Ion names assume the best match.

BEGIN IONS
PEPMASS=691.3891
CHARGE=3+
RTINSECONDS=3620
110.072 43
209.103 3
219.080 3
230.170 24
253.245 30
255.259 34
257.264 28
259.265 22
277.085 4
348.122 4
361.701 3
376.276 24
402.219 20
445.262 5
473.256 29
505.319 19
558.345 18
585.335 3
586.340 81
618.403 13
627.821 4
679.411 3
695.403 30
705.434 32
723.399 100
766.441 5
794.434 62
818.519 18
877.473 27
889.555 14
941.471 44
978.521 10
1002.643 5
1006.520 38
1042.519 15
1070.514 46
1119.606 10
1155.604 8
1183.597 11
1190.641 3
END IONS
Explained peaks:
| m/z | ion |
|---|---|
| 376.276 | y1 |
| 505.319 | y2 |
| 618.403 | y3 |
| 705.434 | y4 |
| 818.519 | y5 |
| 889.555 | y6 |
| 1002.643 | y7 |
| 402.219 | b2 |
| 473.256 | b3 |
| 586.340 | b4 |
| 723.399 | b5 |
| 794.434 | b6 |
| 941.471 | b7 |
| 1070.514 | b8 |
| 1183.597 | b9 |
| 627.821 | b10^2+ |
| 877.473 | b7-CH4SO |
| 1006.520 | b8-CH4SO |
| 1119.606 | b9-CH4SO |
| 1190.641 | b10-CH4SO |
| 445.262 | a3 |
| 558.345 | a4 |
| 695.403 | a5 |
| 766.441 | a6 |
| 1042.519 | a8 |
| 1155.604 | a9 |
| 209.103 | internal-HA |
| 219.080 | internal-AM(+15.99) |
| 277.085 | internal-M(+15.99)E |
| 348.122 | internal-AM(+15.99)E |
| 110.072 | imm H |
| 230.170 | intact tag |
Putative peptide: (+229.16)-GDALHAM(+15.99)ELALSLEK(+229.16) (99%)
PTMs: a TMT 6/10/11-plex tag on the N-terminus, oxidation on M7 and a TMT 6/10/11-plex tag on K15 | Calculated monoisotopic mass: 2071.1389 Da | Share of listed intensity explained: 85% | Cleavages seen: 13 of 14 | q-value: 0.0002 | Order taken from the database: G1-D2

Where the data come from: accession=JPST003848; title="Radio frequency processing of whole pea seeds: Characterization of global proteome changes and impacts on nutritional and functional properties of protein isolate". Sample from Lathyrus oleraceus subsp. oleraceus. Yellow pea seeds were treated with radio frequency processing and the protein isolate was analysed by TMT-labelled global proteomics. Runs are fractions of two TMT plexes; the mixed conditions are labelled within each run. The sample: material: seed protein isolate. The proteins underwent trypsin digestion. Recorded on Q Exactive.